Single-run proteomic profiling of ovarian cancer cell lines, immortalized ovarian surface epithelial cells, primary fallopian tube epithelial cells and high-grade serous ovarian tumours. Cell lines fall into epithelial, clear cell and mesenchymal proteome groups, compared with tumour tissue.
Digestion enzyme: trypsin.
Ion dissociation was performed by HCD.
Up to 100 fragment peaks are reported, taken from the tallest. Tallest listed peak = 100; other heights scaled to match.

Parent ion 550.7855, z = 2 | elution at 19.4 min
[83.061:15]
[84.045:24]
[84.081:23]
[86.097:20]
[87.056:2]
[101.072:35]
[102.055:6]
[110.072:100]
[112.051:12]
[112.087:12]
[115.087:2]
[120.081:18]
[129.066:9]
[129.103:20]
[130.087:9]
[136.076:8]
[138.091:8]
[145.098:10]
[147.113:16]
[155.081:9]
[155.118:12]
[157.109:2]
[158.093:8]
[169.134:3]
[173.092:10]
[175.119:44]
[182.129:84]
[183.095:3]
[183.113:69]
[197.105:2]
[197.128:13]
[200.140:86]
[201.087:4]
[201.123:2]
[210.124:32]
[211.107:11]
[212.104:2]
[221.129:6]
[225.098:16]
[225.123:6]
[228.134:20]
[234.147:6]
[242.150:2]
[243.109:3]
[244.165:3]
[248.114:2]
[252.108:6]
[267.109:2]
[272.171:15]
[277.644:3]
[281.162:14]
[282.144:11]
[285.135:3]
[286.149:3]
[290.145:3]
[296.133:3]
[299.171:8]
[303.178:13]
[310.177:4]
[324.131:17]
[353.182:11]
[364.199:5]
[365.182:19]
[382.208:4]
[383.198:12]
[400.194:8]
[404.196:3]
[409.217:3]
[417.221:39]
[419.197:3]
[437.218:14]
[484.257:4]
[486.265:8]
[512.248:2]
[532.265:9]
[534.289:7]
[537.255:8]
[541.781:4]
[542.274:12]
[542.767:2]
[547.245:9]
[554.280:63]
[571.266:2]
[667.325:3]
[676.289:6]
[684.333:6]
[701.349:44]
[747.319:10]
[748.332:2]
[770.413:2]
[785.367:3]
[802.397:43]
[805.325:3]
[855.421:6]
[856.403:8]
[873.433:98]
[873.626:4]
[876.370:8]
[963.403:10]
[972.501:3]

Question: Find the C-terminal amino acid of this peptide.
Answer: Arginine (R)

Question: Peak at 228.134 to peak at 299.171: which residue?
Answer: Gap of 71.037 observed, consistent with residue mass 71.037 for alanine (A).

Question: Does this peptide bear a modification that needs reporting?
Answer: No modifications to list.

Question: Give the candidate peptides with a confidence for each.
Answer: QVATFHNQR
Confidence in the match: 99%
Other possibilities: nothing close

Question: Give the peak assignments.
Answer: 175.119 y1+ | 303.178 y2+ | 417.221 y3+ | 554.280 y4+ | 277.644 y4++ | 701.349 y5+ | 802.397 y6+ | 873.433 y7+ | 437.218 y7++ | 972.501 y8+ | 228.134 b2+ | 299.171 b3+ | 157.109 y1-H2O+ | 158.093 y1-NH3+ | 286.149 y2-NH3+ | 400.194 y3-NH3+ | 537.255 y4-NH3+ | 785.367 y6-NH3+ | 855.421 y7-H2O+ | 856.403 y7-NH3+ | 210.124 b2-H2O+ | 211.107 b2-NH3+ | 281.162 b3-H2O+ | 282.144 b3-NH3+ | 382.208 b4-H2O+ | 667.325 b6-NH3+ | 101.072 a1+ | 200.140 a2+ | 541.781 prec-H2O++ | 542.274 prec-NH3++ | 145.098 int(AT-CO) | 155.081 int(AT-H2O) | 173.092 int(AT) | 243.109 int(NQ) | 252.108 int(HN) | 285.135 int(FH) | 84.045 imm. Q-NH3 | 87.056 imm. N | 110.072 imm. H | 112.087 imm. R-NH3 | 120.081 imm. F

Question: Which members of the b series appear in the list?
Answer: b2 and b3.